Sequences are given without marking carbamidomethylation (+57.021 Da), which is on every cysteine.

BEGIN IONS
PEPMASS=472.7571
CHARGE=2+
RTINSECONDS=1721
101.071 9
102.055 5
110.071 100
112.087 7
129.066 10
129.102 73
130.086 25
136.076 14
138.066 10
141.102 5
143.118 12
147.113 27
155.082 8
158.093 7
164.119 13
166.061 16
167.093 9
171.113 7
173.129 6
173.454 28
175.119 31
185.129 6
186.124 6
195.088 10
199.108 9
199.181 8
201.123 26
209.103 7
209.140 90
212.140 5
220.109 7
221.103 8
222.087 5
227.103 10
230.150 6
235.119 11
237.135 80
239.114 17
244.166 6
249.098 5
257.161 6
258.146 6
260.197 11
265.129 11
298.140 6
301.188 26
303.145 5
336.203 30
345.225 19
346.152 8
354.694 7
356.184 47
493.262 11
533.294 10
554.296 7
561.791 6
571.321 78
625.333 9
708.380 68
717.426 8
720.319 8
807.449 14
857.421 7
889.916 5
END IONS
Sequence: HVHPEAVR (confidence 0.98)
Mods: none
Chemical formula: C41H65N15O11
Calculated mass: 943.4988 Da
Mass error: +0.9 ppm
Matched intensity: 54%
Backbone bonds with an ion: 5 of 7
Protein match: N-acetylglucosamine-6-phosphate deacetylase (nagA, D5RCG4)
Peptide ends: one end was not made by the enzyme
Labelled peaks:
m/z 102.055: immonium E
m/z 110.071: immonium H
m/z 112.087: immonium R-NH3
m/z 143.118: int AV-CO
m/z 158.093: y_1-NH3+
m/z 171.113: int AV
m/z 175.119: y_1+
m/z 199.108: int PE-CO
m/z 209.140: a_2+
m/z 227.103: int PE
m/z 235.119: int HP
m/z 237.135: b_2+
m/z 257.161: y_2-NH3+
m/z 298.140: int PEA
m/z 345.225: y_3+
m/z 354.694: y_6++
m/z 356.184: b_3-H2O+
m/z 554.296: y_5-NH3+
m/z 571.321: y_5+
m/z 708.380: y_6+
m/z 807.449: y_7+

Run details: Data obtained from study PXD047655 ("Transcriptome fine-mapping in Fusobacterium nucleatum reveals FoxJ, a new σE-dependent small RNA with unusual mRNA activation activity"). The sample comes from Fusobacterium nucleatum subsp. nucleatum ATCC 23726. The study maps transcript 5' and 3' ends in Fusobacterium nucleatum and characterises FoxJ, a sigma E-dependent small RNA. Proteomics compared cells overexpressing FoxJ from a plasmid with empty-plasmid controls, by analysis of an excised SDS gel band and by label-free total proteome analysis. Sample conditions: strain: ATCC 23726; material: cells; genome: NZ_CP028109.1. Digested with trypsin. Measured on Orbitrap Fusion (HCD).